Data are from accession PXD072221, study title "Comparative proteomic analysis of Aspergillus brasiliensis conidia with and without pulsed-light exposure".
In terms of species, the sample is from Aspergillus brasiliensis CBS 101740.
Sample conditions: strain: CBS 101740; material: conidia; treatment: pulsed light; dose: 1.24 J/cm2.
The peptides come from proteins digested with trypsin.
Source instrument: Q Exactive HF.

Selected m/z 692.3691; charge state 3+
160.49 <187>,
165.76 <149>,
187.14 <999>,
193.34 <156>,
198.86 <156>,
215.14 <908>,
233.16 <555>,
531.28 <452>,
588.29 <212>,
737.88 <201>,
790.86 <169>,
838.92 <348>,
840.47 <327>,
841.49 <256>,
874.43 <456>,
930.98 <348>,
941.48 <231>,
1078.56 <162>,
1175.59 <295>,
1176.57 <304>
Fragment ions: a2 187.14 | b2 215.14 | y11²⁺ 588.29 | y14²⁺ 737.88 | y16²⁺ 838.92 | y17²⁺ 874.43 | y18²⁺ 930.98 | y9 941.48 | y10 1078.56 | y11 1175.59
Rank 1: TLLASDVLSPHTHDVGTVGR
Probability correct: 90%
PTMs: none; Error: +2.3 ppm; Backbone bonds with an ion: 7 of 19; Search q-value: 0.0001; Protein match: Bactericidal permeability-increasing protein (ASPBRDRAFT_136066, A0A1L9U708); Neutral mass: 2074.085 Da